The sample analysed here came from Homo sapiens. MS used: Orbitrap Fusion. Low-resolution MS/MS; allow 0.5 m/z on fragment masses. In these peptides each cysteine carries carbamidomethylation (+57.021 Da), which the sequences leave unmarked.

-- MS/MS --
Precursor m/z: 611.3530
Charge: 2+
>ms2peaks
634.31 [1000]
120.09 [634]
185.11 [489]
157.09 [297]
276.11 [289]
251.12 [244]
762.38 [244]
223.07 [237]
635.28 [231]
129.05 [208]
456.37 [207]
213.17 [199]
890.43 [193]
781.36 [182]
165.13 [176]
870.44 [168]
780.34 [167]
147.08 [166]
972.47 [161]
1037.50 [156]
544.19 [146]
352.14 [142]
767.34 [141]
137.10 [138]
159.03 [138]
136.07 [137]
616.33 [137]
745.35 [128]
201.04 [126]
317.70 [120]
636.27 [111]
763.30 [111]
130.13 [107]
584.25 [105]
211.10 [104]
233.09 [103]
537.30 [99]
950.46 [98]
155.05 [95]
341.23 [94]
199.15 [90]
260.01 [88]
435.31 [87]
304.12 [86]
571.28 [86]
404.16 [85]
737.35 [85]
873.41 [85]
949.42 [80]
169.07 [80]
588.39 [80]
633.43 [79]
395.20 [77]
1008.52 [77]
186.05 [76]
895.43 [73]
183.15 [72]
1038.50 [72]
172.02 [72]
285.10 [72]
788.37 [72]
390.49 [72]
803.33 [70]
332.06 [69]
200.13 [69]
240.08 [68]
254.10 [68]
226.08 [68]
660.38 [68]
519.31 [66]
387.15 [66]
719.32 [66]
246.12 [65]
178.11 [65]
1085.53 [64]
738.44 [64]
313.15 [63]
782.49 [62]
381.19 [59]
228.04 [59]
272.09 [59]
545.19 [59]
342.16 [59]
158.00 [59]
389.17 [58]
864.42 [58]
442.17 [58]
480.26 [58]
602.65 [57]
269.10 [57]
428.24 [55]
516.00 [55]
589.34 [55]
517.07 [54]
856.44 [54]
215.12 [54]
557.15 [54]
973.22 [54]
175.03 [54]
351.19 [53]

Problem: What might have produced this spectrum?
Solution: AIFQQPPVGVR(+10)
P(correct): 99%

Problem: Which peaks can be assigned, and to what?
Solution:
634.31	y6
120.09	immonium F
185.11	y1 or b2
157.09	a2
762.38	y7
635.28	y6+i
890.43	y8
1037.50	y9 or b10
745.35	y7-NH3
317.70	y6^2
763.30	y7+i
537.30	y5
341.23	y3
304.12	a3
571.28	b5-NH3
873.41	y8-NH3
588.39	b5
332.06	b3
864.42	b8-NH3
442.17	b4-H2O
269.10	y5^2